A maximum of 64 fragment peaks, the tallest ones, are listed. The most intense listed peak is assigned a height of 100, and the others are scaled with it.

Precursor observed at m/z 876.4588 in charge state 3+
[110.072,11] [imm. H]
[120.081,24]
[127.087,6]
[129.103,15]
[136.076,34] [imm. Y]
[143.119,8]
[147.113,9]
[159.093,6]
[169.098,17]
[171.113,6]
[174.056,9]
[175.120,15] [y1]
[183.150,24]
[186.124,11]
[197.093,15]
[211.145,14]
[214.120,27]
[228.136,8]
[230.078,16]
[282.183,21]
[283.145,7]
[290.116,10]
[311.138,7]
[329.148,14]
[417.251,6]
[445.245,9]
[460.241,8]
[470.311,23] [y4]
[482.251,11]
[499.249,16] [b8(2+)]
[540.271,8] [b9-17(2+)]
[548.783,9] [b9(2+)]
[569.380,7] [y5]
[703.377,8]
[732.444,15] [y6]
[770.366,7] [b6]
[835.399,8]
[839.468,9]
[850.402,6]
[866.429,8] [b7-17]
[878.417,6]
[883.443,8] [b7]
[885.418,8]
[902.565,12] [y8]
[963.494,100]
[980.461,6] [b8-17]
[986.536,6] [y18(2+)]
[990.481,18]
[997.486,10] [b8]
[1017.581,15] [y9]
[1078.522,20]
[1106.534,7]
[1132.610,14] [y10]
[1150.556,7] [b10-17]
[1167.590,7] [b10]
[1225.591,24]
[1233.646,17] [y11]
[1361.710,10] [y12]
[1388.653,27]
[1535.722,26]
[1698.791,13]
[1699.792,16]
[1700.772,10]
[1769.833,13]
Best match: QYHNININVAVQTDN[+0.9840]GLYVPVVR
Confidence in the match: 0.99
Elemental formula: C117H183N33O36
Observed mass: 2626.355 Da

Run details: Digestion: trypsin. Fragmentation method: HCD.